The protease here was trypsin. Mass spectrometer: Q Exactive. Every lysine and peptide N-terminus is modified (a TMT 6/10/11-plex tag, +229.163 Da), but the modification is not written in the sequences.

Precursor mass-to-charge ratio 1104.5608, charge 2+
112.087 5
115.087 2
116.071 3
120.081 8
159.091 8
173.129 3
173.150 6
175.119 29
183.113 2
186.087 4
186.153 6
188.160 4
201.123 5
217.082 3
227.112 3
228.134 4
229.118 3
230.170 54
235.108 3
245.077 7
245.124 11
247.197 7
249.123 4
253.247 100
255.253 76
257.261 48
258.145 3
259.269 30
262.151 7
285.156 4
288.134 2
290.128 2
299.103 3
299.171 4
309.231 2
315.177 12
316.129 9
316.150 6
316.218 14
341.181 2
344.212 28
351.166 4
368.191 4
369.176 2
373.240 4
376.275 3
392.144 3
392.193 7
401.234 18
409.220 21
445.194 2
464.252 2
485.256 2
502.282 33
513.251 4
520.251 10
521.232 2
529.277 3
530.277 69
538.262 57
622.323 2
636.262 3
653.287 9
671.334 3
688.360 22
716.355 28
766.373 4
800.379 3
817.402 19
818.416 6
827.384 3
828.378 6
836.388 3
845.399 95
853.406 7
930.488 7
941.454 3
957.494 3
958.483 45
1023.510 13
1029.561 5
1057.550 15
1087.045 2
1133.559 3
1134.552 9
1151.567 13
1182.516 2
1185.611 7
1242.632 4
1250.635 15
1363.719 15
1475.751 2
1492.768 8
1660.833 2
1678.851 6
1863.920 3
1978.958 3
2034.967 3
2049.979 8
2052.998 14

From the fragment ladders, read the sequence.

For the precursor at m/z 1104.5608 in charge state 2+, the neutral mass is 2207.107 Da.

The y ladder begins at 19.018 (water plus a proton) and is read from the C-terminus:
y1 175.119: +156.101 = R
y2 262.151: +87.032 = S
y3 409.220: +147.069 = F
y4 538.262: +129.042 = E
y5 653.287: +115.025 = D
y6 766.373: +113.086 = L/I
y7 853.406: +87.033 = S
y9 1023.510: +170.104 = a gap that may be A + V, or G + L/I (this step gives no order)
y10 1151.567: +128.057 = Q
y11 1250.635: +99.068 = V
y12 1363.719: +113.084 = L/I
y13 1492.768: +129.049 = E
y14 1678.851: +186.083 = W
Taking the last y ion from MH+ leaves 529.26 = a gap, not read here

b series, N-terminal residue first, counted from a proton (1.007):
b1 344.212: +343.205 = N with the terminal +229.16
b2 401.234: +57.022 = G
b3 530.277: +129.043 = E
b4 716.355: +186.078 = W
b5 845.399: +129.044 = E
b6 958.483: +113.084 = L/I
b7 1057.550: +99.067 = V
b8 1185.611: +128.061 = Q
b9 1242.632: +57.021 = G

The complement of y 853.406 lies 113.08 from b 1242.632: L/I

Result: NGEWEIVQGLSIDEFSR, 2207.106 Da (calculated). These steps cannot tell L from I.

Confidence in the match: secure
Peak annotations: 175.119 [y_1]; 262.151 [y_2]; 409.220 [y_3]; 538.262 [y_4]; 653.287 [y_5]; 766.373 [y_6]; 853.406 [y_7]; 1023.510 [y_9]; 1151.567 [y_10]; 1250.635 [y_11]; 1363.719 [y_12]; 1492.768 [y_13]; 1678.851 [y_14]; 344.212 [b_1]; 401.234 [b_2]; 530.277 [b_3]; 716.355 [b_4]; 845.399 [b_5]; 958.483 [b_6]; 1057.550 [b_7]; 1185.611 [b_8]; 1242.632 [b_9]; 245.124 [y_2-NH3]; 392.193 [y_3-NH3]; 520.251 [y_4-H2O]; 521.232 [y_4-NH3]; 636.262 [y_5-NH3]; 1133.559 [y_10-H2O]; 1134.552 [y_10-NH3]; 1660.833 [y_14-H2O]; 513.251 [b_3-NH3]; 827.384 [b_5-H2O]; 828.378 [b_5-NH3]; 941.454 [b_6-NH3]; 316.218 [a_1]; 373.240 [a_2]; 502.282 [a_3]; 688.360 [a_4]; 817.402 [a_5]; 930.488 [a_6]; 1029.561 [a_7]; 173.129 [internal-LS-CO]; 183.113 [internal-LS-H2O]; 186.087 [internal-QG]; 201.123 [internal-LS]; 217.082 [internal-DE-CO]; 228.134 [internal-VQ]; 229.118 [internal-ID]; 235.108 [internal-FS]; 245.077 [internal-DE]; 258.145 [internal-GLS]; 285.156 [internal-VQG]; 288.134 [internal-EW-CO]; 299.171 [internal-QGL]; 316.129 [internal-EW]; 316.150 [internal-SID]; 392.144 [internal-DEF]; 445.194 [internal-SIDE]; 112.087 [immonium R-NH3]; 120.081 [immonium F]; 159.091 [immonium W]; 230.170 [tag ion]